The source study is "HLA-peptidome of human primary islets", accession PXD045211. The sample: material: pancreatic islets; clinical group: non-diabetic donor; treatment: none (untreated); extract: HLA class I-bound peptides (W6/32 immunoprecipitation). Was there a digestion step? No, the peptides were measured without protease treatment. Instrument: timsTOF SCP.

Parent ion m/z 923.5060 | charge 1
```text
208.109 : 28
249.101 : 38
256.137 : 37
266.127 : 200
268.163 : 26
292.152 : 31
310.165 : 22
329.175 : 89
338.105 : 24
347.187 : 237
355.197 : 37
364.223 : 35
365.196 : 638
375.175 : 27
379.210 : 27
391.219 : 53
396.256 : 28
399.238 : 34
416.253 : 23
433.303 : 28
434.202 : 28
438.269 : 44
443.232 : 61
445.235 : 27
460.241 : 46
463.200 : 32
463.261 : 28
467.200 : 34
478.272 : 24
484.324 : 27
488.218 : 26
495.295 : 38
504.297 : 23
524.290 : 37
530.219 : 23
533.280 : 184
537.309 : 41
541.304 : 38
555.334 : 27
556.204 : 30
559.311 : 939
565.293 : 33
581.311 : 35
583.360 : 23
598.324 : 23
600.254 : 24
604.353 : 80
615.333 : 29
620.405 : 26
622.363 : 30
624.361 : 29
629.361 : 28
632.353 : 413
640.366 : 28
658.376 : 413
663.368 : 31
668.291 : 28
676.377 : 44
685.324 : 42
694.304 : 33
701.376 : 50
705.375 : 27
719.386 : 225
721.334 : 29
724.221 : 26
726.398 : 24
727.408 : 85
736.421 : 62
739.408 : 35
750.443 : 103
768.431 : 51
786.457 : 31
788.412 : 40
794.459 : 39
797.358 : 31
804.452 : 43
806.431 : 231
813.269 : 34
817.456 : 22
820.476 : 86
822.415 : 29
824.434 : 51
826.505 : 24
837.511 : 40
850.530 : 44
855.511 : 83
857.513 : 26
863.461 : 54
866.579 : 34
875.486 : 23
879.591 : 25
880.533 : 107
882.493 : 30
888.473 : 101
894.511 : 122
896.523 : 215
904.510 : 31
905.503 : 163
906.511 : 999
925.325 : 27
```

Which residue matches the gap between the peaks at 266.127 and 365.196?
The observed gap, 99.069, agrees with the residue mass of valine (V), 99.068.

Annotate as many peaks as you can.
266.127: b2, 268.163: internal-VPA, 292.152: y3, 355.197: internal-PAVS, 365.196: b3, 391.219: y4, 533.280: b5, 541.304: y6-H2O, 559.311: y6, 604.353: a6, 615.333: b6-NH3, 632.353: b6, 640.366: y7-H2O, 658.376: y7, 701.376: b7-H2O, 719.386: b7, 768.431: y8-H2O, 786.457: y8, 788.412: b8-H2O, 806.431: b8, 905.503: prec-H2O

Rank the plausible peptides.
HQVPAVSSV
Estimated confidence: very high, 99%

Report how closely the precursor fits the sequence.
The computed m/z is 923.4945; the error is therefore +12.4 ppm.